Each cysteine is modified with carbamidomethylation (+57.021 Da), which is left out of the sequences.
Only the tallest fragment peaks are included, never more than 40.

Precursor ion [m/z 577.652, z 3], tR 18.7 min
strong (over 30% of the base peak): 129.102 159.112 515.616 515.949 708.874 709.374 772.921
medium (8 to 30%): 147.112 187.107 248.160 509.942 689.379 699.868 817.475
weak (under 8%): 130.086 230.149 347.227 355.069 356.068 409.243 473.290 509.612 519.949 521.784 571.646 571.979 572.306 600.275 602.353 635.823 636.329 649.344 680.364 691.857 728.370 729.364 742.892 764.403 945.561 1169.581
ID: SVKGGGGNEKKSGPTVTK (prob. 99%)
Modified residues: none
Theoretical neutral mass: 1729.9323 Da
Share of listed intensity explained: 89%
Cleavages seen: 10 of 17
Organism: Homo sapiens
Observed mass: 1729.934 Da
Identified fragments:
129.102  y(1)-H2O
709.374  y(15)^2 M+1
708.874  y(15)^2
159.112  a(2)
515.949  y(16)^3 M+1
772.921  y(16)^2
515.616  y(16)^3
689.379  y(7)
248.160  y(2)
817.475  y(8)
699.868  y(15)-H2O^2
147.112  y(1)
187.107  b(2)
571.979  precursor-NH3^3
473.290  y(9)^2
680.364  y(14)^2
130.086  y(1)-NH3
764.403  y(16)-NH3^2
571.646  precursor-H2O^3
230.149  y(2)-H2O
602.353  y(6)
409.243  y(8)^2
1169.581  b(13)-NH3
521.784  b(11)^2
347.227  y(3)

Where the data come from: Species in the dataset: Homo sapiens and Mus musculus. The protein sample was treated with trypsin for digestion. The instrument in this experiment was Q Exactive.